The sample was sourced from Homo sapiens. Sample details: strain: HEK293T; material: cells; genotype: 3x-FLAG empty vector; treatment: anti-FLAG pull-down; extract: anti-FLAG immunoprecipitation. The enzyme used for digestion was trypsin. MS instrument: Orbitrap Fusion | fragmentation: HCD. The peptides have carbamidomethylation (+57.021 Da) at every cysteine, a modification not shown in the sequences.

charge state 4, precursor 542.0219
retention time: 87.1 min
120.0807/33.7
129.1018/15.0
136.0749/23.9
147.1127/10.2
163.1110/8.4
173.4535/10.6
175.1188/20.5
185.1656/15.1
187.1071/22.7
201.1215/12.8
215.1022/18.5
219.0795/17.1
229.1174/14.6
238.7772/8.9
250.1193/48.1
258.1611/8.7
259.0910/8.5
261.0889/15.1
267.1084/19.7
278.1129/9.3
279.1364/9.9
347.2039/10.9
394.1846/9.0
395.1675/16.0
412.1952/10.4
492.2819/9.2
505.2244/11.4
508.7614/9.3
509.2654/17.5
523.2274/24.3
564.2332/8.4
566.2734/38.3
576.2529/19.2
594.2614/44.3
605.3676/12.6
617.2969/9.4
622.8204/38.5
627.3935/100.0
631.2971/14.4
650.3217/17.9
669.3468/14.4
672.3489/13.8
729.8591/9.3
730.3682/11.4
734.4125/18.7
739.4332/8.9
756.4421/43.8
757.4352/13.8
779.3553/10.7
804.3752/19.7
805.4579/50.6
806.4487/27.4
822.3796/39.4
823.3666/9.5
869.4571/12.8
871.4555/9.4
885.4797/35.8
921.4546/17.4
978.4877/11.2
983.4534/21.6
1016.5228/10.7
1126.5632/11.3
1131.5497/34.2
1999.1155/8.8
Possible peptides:
#1 EHQQALDVLDMEEPINKR: 99%
Modified residues: none | Mass error: +0.1 ppm | Protein match: Cell division cycle protein 16 homolog (CDC16, Q13042) | Position in protein: 85-102 | Protein's organism: Homo sapiens | Precursor neutral mass: 2164.058 Da | Order not shown by the fragments: E1-H2, P14-K17
Matched peaks: 175.1188 (y1 +R), 627.3935 (y5), 756.4421 (y6 +E), 885.4797 (y7 +E), 1016.5228 (y8 +M), 508.7614 (y8(2+)), 1131.5497 (y9 +D), 566.2734 (y9(2+)), 622.8204 (y10(2+) +L), 672.3489 (y11(2+) +V), 729.8591 (y12(2+) +D), 267.1084 (b2 +EH), 395.1675 (b3 +Q), 523.2274 (b4 +Q), 594.2614 (b5 +A), 822.3796 (b7 +LD), 921.4546 (b8 +V), 505.2244 (b4-H2O), 576.2529 (b5-H2O), 804.3752 (b7-H2O), 187.1071 (internal DV-CO), 201.1215 (internal LD-CO), 215.1022 (internal DV), 229.1174 (internal LD), 259.0910 (internal EE), 261.0889 (internal ME), 394.1846 (internal HQQ)